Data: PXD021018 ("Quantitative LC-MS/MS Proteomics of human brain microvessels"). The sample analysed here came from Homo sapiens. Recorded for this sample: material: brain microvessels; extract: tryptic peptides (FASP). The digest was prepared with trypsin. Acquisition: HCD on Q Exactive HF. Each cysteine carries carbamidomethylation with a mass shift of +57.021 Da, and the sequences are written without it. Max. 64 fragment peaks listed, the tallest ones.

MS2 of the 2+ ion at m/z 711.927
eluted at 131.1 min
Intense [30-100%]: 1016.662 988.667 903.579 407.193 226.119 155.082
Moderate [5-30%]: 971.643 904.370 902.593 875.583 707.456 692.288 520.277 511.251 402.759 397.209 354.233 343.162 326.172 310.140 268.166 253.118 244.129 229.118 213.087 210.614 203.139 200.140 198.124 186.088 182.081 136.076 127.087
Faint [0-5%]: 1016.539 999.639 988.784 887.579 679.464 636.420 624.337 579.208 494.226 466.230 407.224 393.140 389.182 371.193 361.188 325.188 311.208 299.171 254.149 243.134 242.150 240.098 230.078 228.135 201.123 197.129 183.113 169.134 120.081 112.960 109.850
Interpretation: RPGIIVAPVLPGAY 99%
Explained intensity: 78%; Backbone bonds with an ion: 8 of 13; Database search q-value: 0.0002; Source protein: Isoform 2 of Nebulette (NEBL, O76041-2); Position in protein: 171-184; Species: Homo sapiens; Measured neutral mass: 1421.839 Da; Cleavage: one end was not made by the enzyme
Interpreted peaks: 127.09 is internal PG-CO; 136.08 is Y immonium; 155.08 is internal PG; 169.13 is internal PV-CO; 182.08 is y1; 197.13 is internal PV; 226.12 is internal PGA; 253.12 is y2; 268.17 is internal PGI; 310.14 is y3; 354.23 is b7 2+; 389.18 is y4-H2O; 402.76 is b8 2+; 407.19 is y4; 520.28 is y5; 636.42 is b6; 679.46 is a7; 707.46 is b7; 875.58 is a9; 903.58 is b9; 988.67 is a10; 999.64 is b10-NH3; 1016.66 is b10